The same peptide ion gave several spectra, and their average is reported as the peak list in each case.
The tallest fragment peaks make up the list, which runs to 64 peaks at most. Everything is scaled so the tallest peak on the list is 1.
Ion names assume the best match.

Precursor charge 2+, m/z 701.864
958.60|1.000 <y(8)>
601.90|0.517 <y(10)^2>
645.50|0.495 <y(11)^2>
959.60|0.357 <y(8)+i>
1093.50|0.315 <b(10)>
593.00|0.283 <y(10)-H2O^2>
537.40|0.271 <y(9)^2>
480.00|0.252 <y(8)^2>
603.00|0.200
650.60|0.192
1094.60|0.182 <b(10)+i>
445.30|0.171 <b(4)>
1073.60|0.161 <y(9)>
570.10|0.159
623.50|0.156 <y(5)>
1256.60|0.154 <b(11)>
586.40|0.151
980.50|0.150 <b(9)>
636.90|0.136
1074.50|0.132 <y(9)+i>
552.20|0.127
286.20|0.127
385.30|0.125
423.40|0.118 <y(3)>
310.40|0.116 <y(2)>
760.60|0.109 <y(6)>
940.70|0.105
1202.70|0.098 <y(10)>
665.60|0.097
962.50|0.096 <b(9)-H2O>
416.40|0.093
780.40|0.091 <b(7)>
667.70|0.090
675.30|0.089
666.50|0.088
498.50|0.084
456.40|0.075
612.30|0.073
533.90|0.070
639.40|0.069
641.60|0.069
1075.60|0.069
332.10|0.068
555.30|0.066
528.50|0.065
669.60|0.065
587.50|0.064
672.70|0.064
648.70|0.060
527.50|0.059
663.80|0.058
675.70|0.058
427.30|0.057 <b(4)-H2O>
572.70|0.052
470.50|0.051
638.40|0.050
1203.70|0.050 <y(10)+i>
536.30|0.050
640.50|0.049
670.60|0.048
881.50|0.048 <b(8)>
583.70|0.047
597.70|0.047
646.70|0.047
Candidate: LSEDPTHTVIYK, probability 0.99
Elemental formula: C63H99N15O21; Calculated monoisotopic mass: 1401.7140 Da; Share of listed intensity explained: 62%; Source protein: TPR repeat protein oca3 (oca3, O60110); Residues: 98-109; Protein's organism: Schizosaccharomyces pombe

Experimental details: The sample was obtained from Schizosaccharomyces pombe. Peptides were fragmented with CID. The fragment scans are low resolution (about ±0.5 m/z).